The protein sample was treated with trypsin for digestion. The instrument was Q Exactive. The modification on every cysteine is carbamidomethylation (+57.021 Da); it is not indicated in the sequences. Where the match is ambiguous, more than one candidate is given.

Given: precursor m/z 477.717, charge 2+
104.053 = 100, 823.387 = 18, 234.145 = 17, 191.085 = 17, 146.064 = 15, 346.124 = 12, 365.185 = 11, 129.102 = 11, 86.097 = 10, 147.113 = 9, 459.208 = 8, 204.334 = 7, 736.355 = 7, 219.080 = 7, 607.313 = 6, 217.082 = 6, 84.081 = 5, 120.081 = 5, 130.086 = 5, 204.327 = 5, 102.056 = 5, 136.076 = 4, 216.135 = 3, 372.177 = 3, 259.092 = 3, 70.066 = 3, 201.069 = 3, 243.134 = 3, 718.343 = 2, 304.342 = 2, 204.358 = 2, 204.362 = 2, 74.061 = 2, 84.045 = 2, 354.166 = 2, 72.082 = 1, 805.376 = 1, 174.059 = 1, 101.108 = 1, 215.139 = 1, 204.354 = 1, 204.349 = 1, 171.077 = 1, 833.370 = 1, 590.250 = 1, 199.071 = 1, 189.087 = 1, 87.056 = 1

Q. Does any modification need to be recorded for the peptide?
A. The answer is no.

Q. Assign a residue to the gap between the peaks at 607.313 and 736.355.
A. The interval measures 129.042 and matches glutamate (E), residue mass 129.043.

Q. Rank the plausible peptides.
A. MSEELMSK 0.99

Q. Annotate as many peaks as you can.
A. 84.045 imm(E-H2O), 84.081 imm(K-NH3), 86.097 imm(L/I), 101.108 imm(K), 102.056 imm(E), 104.053 imm(M), 129.102 y1-H2O+, 130.086 y1-NH3+, 147.113 y1+, 189.087 internal-SE-CO, 191.085 a2+, 199.071 internal-SE-H2O, 201.069 b2-H2O+, 215.139 internal-EL-CO, 216.135 y2-H2O+, 217.082 internal-SE, 219.080 b2+, 234.145 y2+, 243.134 internal-EL, 259.092 internal-EE, 346.124 internal-SEE, 354.166 internal-EEL-H2O, 365.185 y3+, 372.177 internal-EEL, 459.208 internal-SEEL, 590.250 b5+, 607.313 y5+, 718.343 y6-H2O+, 736.355 y6+, 805.376 y7-H2O+, 823.387 y7+

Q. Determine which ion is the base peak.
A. The ion observed at m/z 104.053 is imm(M). It represents the immonium ion of methionine.